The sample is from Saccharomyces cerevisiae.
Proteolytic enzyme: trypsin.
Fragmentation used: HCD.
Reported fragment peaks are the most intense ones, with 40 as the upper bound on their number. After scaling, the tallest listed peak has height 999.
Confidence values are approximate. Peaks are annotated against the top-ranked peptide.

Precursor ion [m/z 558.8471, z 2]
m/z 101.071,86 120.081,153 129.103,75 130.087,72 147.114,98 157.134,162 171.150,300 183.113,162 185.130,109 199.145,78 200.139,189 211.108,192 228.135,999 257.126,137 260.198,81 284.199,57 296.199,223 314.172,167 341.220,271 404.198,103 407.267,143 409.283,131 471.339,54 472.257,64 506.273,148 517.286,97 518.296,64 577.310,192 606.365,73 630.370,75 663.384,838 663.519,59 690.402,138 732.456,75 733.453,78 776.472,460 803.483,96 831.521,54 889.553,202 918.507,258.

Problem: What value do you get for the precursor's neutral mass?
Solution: The m/z less the proton mass (1.00728), all multiplied by 2, is 1115.680 Da.

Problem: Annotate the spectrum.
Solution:
- 147.114: y1 +K
- 260.198: y2 +L
- 407.267: y3 +F
- 606.365: y5 +AQ
- 663.384: y6 +G
- 776.472: y7 +L
- 889.553: y8 +L
- 228.135: b2 +LN
- 341.220: b3 +L
- 129.103: y1-H2O
- 130.087: y1-NH3
- 518.296: y4-NH3
- 211.108: b2-NH3
- 200.139: a2
- 257.126: internal GAQ
- 284.199: internal LLG
- 404.198: internal GAQF
- 101.071: Imm-Q
- 120.081: Imm-F

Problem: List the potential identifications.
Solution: LNLLGAQFLK
Certainty: confident, 99%
Competing matches: none

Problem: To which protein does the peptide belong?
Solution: Large ribosomal subunit protein mL57 (MRPL15, P36523), residues 107 to 116.

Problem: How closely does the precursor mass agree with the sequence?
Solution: By calculation the m/z is 558.8424, which means an error of +8.4 ppm.

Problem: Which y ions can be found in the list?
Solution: y1, y2, y3, y5, y6, y7 and y8.

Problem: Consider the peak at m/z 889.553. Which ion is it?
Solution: The m/z 889.553 peak is y8, meaning the last 8 residues (LLGAQFLK), charge 1+.